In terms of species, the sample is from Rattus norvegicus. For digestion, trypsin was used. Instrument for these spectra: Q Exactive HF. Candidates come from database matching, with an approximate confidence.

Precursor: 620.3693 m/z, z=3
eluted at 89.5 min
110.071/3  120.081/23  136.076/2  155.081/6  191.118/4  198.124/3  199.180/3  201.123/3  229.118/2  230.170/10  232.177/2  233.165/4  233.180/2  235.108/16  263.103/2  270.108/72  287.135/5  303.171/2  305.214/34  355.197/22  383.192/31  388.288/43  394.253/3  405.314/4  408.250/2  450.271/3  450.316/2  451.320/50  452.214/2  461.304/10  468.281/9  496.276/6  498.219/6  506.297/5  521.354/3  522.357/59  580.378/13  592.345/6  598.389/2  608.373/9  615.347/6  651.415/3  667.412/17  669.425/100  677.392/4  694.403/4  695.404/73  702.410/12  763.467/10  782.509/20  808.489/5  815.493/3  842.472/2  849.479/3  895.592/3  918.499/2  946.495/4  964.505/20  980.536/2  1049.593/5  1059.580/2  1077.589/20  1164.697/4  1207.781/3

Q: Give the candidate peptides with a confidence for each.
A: DFK[TMTpro]PGDLIFAK[TMTpro], 99%

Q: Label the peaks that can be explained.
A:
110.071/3 [?]  120.081/23 [F immonium]  136.076/2 [?]  155.081/6 [int PG]  191.118/4 [?]  198.124/3 [?]  199.180/3 [?]  201.123/3 [int DL-CO]  229.118/2 [int DL]  230.170/10 [?]  232.177/2 [?]  233.165/4 [?]  233.180/2 [?]  235.108/16 [a2]  263.103/2 [b2]  270.108/72 [int PGD]  287.135/5 [?]  303.171/2 [?]  305.214/34 [whole tag]  355.197/22 [?]  383.192/31 [int PGDL]  388.288/43 [?]  394.253/3 [?]  405.314/4 [?]  408.250/2 [?]  450.271/3 [?]  450.316/2 [?]  451.320/50 [y1]  452.214/2 [?]  461.304/10 [?]  468.281/9 [?]  496.276/6 [int PGDLI]  498.219/6 [?]  506.297/5 [?]  521.354/3 [?]  522.357/59 [y2]  580.378/13 [int FK[TMTpro]]  592.345/6 [?]  598.389/2 [?]  608.373/9 [?]  615.347/6 [?]  651.415/3 [y3-H2O]  667.412/17 [a3]  669.425/100 [y3]  677.392/4 [b3-H2O]  694.403/4 [?]  695.404/73 [b3]  702.410/12 [int K[TMTpro]PGD]  763.467/10 [?]  782.509/20 [y4]  808.489/5 [?]  815.493/3 [?]  842.472/2 [?]  849.479/3 [b5]  895.592/3 [y5]  918.499/2 [?]  946.495/4 [b6-H2O]  964.505/20 [b6]  980.536/2 [?]  1049.593/5 [a7]  1059.580/2 [b7-H2O]  1077.589/20 [b7]  1164.697/4 [y8]  1207.781/3 [?]